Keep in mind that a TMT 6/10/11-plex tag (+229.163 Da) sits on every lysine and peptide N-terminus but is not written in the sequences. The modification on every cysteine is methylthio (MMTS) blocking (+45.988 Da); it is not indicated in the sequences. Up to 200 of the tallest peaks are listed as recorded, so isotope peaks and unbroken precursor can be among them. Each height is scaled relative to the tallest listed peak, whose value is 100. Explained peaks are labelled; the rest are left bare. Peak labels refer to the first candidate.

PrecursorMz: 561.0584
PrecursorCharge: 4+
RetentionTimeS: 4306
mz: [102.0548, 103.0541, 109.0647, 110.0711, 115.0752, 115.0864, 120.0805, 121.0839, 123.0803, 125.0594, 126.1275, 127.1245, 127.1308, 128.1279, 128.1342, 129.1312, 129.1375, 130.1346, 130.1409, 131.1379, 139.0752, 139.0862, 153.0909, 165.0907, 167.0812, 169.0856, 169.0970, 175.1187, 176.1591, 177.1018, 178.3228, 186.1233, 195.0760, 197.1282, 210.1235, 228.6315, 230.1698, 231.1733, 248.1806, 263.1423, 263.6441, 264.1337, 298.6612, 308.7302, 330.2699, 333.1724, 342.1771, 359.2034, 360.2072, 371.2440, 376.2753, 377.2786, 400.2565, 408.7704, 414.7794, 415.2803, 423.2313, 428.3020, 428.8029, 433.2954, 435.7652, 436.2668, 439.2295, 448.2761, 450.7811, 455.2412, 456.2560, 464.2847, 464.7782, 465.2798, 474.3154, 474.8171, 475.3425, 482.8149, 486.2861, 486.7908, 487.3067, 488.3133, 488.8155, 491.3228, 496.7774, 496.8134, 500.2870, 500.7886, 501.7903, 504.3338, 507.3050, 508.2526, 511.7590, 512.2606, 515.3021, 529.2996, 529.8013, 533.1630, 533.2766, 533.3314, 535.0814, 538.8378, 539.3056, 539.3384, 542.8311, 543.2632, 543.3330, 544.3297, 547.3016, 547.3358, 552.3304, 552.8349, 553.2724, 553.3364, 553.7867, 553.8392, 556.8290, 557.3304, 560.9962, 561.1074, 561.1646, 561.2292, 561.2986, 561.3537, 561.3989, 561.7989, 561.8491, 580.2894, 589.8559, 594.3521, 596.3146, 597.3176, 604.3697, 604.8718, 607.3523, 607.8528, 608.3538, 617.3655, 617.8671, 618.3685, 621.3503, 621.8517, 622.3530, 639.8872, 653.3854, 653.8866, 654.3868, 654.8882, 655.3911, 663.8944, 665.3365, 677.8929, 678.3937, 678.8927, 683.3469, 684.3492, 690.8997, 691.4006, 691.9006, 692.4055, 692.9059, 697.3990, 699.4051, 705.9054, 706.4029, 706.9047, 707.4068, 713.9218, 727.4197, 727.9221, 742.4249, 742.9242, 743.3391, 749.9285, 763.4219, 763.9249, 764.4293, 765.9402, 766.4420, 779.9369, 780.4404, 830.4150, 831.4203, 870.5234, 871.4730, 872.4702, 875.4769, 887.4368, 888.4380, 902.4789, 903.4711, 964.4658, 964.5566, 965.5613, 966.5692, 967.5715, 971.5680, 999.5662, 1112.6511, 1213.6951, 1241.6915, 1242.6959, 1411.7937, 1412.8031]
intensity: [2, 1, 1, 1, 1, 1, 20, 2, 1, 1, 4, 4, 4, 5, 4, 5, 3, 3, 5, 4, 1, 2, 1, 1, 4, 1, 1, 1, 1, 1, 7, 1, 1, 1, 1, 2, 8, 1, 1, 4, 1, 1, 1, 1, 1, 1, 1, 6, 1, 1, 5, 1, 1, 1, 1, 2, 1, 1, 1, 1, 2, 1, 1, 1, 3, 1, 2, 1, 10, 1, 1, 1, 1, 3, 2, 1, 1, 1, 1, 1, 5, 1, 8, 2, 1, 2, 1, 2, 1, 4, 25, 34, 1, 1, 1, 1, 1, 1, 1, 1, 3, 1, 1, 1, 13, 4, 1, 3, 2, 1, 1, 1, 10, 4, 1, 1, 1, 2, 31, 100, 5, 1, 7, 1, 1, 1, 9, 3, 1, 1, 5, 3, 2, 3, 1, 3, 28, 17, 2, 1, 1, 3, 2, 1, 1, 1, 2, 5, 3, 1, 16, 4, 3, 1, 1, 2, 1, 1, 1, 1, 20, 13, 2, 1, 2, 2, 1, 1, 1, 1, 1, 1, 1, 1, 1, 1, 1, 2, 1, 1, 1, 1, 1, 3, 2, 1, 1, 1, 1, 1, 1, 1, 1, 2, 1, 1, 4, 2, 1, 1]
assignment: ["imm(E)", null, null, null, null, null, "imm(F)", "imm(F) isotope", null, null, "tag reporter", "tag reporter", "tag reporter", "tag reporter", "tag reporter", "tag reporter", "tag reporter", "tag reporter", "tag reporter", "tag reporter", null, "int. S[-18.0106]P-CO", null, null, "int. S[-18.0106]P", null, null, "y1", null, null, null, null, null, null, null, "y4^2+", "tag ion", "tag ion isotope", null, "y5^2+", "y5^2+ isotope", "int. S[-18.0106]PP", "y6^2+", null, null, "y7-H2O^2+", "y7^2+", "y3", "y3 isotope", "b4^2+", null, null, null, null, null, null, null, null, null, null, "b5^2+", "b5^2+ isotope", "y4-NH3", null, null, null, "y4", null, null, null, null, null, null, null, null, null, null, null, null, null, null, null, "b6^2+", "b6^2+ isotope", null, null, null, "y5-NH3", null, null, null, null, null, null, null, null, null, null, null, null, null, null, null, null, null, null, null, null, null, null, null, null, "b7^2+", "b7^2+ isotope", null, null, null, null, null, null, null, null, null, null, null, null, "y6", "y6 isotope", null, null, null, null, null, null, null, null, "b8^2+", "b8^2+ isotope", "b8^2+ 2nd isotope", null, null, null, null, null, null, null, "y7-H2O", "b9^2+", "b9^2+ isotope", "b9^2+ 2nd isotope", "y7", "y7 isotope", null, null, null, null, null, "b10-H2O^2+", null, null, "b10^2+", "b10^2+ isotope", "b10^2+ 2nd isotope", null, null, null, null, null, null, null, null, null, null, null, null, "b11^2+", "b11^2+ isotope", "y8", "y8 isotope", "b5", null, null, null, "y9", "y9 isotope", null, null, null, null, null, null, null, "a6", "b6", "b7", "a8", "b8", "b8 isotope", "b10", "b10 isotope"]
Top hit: LRLEEELELGFSAS[-18.0106]PPSR
Estimated probability: 90%
Explained intensity: 42%
Backbone bonds with an ion: 13 of 17
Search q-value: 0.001
Protein's organism: Mus musculus
Measured neutral mass: 2240.204 Da
Residues the ladder does not order: L1-E4, P16-S17

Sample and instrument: The sample comes from Mus musculus. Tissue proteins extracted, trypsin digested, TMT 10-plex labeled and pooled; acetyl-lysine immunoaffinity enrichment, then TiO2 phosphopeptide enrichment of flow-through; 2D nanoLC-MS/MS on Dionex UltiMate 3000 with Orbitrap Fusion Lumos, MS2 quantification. Sample conditions: strain: C57BL/6J; material: quadriceps muscle; extract: TiO2 phosphopeptide enrichment (acetyl-lysine flow-through); sex: female; mixed groups: young, aged, aged + Corylin, pooled reference. The proteins were cleaved with trypsin. Mass spectrometer used: Orbitrap Fusion Lumos.